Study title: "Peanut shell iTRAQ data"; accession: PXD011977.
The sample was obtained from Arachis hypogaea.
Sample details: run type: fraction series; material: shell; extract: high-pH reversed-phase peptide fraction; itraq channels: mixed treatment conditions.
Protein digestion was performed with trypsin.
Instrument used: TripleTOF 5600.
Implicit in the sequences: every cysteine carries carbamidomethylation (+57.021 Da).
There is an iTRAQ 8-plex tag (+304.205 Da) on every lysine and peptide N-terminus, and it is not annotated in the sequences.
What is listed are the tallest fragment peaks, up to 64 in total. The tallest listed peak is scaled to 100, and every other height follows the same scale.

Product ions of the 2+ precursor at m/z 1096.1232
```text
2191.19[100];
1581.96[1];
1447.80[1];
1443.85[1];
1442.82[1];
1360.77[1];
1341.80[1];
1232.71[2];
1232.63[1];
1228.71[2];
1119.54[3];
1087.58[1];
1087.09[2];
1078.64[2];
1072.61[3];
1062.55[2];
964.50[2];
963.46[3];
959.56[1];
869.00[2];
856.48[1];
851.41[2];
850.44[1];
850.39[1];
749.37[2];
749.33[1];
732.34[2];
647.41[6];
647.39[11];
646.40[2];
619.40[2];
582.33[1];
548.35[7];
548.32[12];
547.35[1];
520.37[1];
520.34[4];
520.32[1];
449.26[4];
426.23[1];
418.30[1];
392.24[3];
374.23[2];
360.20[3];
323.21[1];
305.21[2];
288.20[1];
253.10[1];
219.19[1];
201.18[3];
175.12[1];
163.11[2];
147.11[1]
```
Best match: SGVVPSQIGVITPYEGQR
Confidence: 99%
Could also be: none found
Molecular formula: C90[13C]7H159N26[15N]O30
Monoisotopic mass: 2190.1951 Da
Matched intensity: 66%
Bond coverage: 11 of 17
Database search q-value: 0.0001
Stretches of unproven order: P5-Q7, P13-E15, G16-Q17
Peak labels: 175.12 y_1+, 360.20 y_3+, 392.24 b_1+, 449.26 b_2+, 520.34 a_3+, 619.40 a_4+, 647.39 b_4+, 732.34 y_6-NH3+, 749.37 y_6+, 959.56 b_7+, 1062.55 y_9+, 1072.61 b_8+, 1087.09 p-H2O++, 1087.58 p-NH3++, 1228.71 b_10+, 1341.80 b_11+, 2191.19 p+